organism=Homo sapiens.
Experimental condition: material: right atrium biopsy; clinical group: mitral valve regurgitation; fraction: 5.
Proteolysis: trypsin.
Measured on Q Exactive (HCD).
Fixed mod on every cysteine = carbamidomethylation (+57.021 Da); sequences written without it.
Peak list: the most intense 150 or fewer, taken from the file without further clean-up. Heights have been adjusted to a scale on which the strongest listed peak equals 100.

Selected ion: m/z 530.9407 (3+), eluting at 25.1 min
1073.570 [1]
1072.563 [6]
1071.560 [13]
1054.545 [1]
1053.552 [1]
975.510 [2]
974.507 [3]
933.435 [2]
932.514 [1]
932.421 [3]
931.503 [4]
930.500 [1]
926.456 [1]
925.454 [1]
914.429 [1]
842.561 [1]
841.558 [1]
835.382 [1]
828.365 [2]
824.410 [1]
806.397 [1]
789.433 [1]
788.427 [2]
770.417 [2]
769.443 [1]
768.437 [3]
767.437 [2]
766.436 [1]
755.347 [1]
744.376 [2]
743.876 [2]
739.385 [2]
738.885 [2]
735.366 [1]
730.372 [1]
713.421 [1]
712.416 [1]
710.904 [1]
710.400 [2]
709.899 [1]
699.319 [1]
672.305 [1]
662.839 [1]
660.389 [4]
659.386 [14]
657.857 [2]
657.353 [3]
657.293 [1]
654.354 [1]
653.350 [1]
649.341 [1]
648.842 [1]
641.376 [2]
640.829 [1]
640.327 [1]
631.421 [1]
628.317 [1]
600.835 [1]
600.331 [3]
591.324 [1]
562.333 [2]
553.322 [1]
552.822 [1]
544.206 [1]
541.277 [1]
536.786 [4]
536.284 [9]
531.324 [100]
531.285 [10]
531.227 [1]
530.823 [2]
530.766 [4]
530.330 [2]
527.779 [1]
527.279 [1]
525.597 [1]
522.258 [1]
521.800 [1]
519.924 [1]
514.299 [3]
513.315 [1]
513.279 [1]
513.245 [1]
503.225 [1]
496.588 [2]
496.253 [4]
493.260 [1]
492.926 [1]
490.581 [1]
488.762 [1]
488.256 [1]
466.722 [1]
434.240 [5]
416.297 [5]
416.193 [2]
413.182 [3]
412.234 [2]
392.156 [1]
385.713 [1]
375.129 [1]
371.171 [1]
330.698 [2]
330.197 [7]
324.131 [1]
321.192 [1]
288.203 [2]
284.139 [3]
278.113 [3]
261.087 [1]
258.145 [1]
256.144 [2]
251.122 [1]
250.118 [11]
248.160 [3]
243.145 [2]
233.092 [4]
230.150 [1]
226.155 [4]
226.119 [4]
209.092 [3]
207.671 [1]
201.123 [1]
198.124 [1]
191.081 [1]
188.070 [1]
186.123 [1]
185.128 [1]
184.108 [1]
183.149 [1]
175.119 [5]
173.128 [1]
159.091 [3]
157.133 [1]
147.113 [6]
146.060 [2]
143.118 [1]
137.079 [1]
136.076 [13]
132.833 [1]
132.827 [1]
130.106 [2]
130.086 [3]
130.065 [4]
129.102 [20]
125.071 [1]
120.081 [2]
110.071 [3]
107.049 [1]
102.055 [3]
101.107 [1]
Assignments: 147.113: y1+ +K, 248.160: y2+ +T, 434.240: y3+ +W, 562.333: y4+ +K, 659.386: y5+ +P, 330.197: y5++, 788.427: y6+ +E, 974.507: y7+ +W, 1071.560: y8+ +P, 536.284: y8++, 600.331: y9++ +K, 657.353: y10++ +N, 738.885: y11++ +Y, 492.926: y11+++, 278.113: b2+ +NY, 392.156: b3+ +N, 932.421: b7+, 129.102: y1-H2O+, 130.086: y1-NH3+, 230.150: y2-H2O+, 641.376: y5-H2O+, 321.192: y5-H2O++, 770.417: y6-H2O+, 385.713: y6-H2O++, 1053.552: y8-H2O+, 527.279: y8-H2O++, 591.324: y9-H2O++, 648.842: y10-NH3++, 730.372: y11-NH3++, 261.087: b2-NH3+, 375.129: b3-NH3+, 503.225: b4-NH3+, 250.118: a2+, 226.155: int. KP, 243.145: int. NK, 256.144: int. PW-CO, 284.139: int. PW, 412.234: int. KPW, 413.182: int. PWE, 513.279: int. PKWT, 541.277: int. KPWE, 824.410: int. PWEPKW, 101.107: immonium K, 102.055: immonium E, 136.076: immonium Y, 159.091: immonium W, 130.106: y1-H2O+ M+1, 137.079: immonium Y M+1, 251.122: a2+ M+1, 330.698: y5++ M+1, 493.260: y11+++ M+1, 527.779: y8-H2O++ M+1, 536.786: y8++ M+1, 600.835: y9++ M+1, 649.341: y10-NH3++ M+1, 657.857: y10++ M+1, 660.389: y5+ M+1, 739.385: y11++ M+1, 789.433: y6+ M+1, 975.510: y7+ M+1, 1072.563: y8+ M+1, 1073.570: y8+ M+2
Candidates, best first: {"NYNKPWEPKWTK": "99%"}
Mods: none | Chemical formula: C76H107N19O19 | Calculated monoisotopic mass: 1589.7991 Da | Taxon: Homo sapiens